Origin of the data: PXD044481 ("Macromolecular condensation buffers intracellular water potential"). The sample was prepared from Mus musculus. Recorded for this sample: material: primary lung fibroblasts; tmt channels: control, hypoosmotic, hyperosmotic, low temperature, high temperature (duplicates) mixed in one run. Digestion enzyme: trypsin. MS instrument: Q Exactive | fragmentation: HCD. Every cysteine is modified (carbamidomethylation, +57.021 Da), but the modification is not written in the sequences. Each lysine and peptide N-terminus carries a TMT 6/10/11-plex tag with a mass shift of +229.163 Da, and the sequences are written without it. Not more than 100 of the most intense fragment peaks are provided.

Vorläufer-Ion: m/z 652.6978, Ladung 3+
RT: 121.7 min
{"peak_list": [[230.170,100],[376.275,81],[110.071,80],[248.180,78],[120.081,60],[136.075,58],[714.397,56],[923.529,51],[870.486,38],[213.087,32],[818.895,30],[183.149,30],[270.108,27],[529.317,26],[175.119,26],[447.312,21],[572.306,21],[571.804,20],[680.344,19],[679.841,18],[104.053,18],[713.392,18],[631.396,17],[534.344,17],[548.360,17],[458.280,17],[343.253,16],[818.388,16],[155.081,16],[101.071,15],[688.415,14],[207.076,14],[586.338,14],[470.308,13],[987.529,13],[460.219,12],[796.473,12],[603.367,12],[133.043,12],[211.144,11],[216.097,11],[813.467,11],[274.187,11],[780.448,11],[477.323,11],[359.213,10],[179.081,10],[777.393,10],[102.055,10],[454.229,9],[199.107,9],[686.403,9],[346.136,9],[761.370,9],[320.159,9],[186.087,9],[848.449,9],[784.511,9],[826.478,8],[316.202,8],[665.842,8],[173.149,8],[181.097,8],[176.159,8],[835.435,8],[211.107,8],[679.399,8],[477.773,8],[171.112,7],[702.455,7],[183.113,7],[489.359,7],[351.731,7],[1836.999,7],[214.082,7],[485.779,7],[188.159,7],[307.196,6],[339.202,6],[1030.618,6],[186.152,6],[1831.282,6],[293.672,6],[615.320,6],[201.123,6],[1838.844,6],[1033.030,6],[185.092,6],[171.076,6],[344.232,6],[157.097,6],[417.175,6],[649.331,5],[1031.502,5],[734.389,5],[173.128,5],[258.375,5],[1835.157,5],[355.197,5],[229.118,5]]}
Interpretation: EVAGQVGVPLQDLM[+15.9949]VR (confidence 0.99)
Modifications: oxidation on M14
Formula: C82[13C]4H147N22[15N]O26S
Monoisotopic mass: 1955.0713 Da
Mass error: +0.1 ppm
Bonds covered: 12 of 15
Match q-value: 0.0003
Measured neutral mass: 1955.072 Da
Ions assigned: 175.119 is y1, 274.187 is y2, 649.331 is y5, 777.393 is y6, 987.529 is y8, 359.213 is b1, 458.280 is b2, 529.317 is b3, 586.338 is b4, 714.397 is b5, 813.467 is b6, 870.486 is b7, 470.308 is y4-CH4SO, 713.392 is y6-CH4SO, 826.478 is y7-CH4SO, 923.529 is y8-CH4SO, 686.403 is a5, 101.071 is immonium Q, 102.055 is immonium E, 104.053 is immonium M, 230.170 is tag ion